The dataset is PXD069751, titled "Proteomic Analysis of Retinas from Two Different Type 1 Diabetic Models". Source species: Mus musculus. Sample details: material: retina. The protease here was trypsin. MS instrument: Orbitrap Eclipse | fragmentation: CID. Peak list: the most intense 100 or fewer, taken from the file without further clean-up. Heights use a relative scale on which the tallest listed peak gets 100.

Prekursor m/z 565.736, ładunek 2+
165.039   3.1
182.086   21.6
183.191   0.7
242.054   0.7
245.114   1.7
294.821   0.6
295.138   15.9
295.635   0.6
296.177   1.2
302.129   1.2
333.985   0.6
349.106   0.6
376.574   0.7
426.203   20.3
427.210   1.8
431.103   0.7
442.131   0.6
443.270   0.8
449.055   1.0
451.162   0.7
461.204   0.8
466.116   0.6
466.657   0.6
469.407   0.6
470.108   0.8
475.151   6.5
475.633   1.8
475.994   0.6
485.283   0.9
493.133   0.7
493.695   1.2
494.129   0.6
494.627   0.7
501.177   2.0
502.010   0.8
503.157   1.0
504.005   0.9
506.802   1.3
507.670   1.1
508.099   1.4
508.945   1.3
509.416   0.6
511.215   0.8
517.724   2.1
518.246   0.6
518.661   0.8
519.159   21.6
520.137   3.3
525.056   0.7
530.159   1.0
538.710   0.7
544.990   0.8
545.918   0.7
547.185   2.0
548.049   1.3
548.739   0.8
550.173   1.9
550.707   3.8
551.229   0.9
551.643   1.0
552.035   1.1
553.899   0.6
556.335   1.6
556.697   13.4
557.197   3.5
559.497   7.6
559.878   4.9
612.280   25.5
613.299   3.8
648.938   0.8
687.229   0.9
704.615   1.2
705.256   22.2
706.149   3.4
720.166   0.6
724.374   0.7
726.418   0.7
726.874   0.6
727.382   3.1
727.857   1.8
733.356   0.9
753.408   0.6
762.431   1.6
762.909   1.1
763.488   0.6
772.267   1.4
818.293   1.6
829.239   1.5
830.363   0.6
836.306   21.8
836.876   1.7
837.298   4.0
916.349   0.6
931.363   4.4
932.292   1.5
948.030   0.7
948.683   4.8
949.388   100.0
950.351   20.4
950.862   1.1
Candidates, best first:
#1 VDSGC[Carbamidomethyl]WMLY 0.98
PTMs: carbamidomethylation on C5
Elemental formula: C50H71N11O15S2
Monoisotopic mass: 1129.4573 Da
Matched intensity: 55%
Cleavages seen: 6 of 8
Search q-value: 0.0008
Peptide ends: one end was not made by the enzyme
Explained peaks: y1+ = 182.086; b3+ = 302.129; y3+ = 426.203; y3+ iso1 = 427.210; b5-H2O+ = 501.177; y4+ = 612.280; b6-H2O+ = 687.229; b6+ = 705.256; b7-H2O+ = 818.293; b7+ = 836.306; b7+ iso1 = 837.298; y7+ = 916.349; b8-H2O+ = 931.363; b8+ = 949.388